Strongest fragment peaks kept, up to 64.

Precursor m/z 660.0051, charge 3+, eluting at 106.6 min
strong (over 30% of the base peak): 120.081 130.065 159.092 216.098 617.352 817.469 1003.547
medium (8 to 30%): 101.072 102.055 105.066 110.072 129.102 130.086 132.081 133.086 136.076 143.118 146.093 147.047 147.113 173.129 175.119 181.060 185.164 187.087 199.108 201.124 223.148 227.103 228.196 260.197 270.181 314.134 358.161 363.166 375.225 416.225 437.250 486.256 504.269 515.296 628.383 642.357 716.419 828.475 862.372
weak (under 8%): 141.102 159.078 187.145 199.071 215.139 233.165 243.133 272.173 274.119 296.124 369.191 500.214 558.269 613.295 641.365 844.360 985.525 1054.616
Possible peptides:
1. SQFPESWLWTVIEDLK (confidence 99%)
Mass error: +2.6 ppm
Share of listed intensity explained: 65%
Bond coverage: 11 of 15
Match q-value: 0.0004
Organism: Bos taurus
Measured neutral mass: 1976.993 Da
Annotated peaks:
159.092	immonium W
216.098	b2
120.081	immonium F
817.469	y7
617.352	y5
1003.547	y8
716.419	y6
260.197	y2
129.102	y1-H2O
173.129	int. TV-CO
147.113	y1
227.103	int. PE
201.124	int. TV
358.161	int. IED
504.269	y4
314.134	int. PES
375.225	y3
363.166	b3
101.072	immonium Q
102.055	immonium E
199.108	int. PE-CO
130.086	y1-NH3
862.372	b7
486.256	y4-H2O
844.360	b7-H2O
296.124	int. PES-H2O
500.214	int. PESW
199.071	b2-NH3
243.133	int. IE
215.139	int. IE-CO
274.119	int. SW
613.295	int. PESWL

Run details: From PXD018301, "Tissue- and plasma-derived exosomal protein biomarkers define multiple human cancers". Organisms in this study: Homo sapiens and Mus musculus. Sample conditions: strain: 4T1 (breast cancer cell line); material: exosomes from cell culture supernatant; extract: sequential ultracentrifugation, tryptic digest. Digestion protease: trypsin. Dissociation method: HCD.